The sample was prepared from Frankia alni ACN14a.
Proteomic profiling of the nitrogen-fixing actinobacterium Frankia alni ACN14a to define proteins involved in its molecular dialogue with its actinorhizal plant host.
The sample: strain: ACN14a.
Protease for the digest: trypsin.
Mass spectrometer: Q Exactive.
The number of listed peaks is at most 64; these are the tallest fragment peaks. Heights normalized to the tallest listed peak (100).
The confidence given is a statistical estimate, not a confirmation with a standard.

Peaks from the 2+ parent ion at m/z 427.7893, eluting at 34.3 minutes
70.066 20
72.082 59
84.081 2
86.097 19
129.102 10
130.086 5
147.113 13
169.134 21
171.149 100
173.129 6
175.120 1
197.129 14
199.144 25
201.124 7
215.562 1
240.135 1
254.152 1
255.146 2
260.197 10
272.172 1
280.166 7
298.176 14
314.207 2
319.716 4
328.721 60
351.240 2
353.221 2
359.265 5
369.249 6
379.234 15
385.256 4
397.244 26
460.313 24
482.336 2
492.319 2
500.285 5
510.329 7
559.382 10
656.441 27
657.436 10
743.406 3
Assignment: VVPVTVIK (confidence 99%)
Modified residues: none
Elemental formula: C41H75N9O10
Calculated mass: 853.5637 Da
Share of listed intensity explained: 90%
Bonds covered: 6 of 7
Protein: Large ribosomal subunit protein uL3 (rplC, Q0RRS1)
Neutral mass: 853.564 Da
Fragment annotation:
ion	m/z
Imm-P	70.066
Imm-V	72.082
Imm-K-NH3	84.081
Imm-L/I	86.097
y_1-H2O	129.102
y_1-NH3	130.086
y_1	147.113
int(VP-CO)	169.134
a_2	171.149
int(VT-CO)	173.129
int(VP)	197.129
b_2	199.144
int(VT)	201.124
y_2	260.197
int(PVT-H2O)	280.166
int(PVT)	298.176
int(TVI)	314.207
y_6-H2O(2+)	319.716
y_6(2+)	328.721
y_3	359.265
y_7-H2O(2+)	369.249
int(VPVT)	397.244
y_4	460.313
int(PVTVI)	510.329
y_5	559.382
y_6	656.441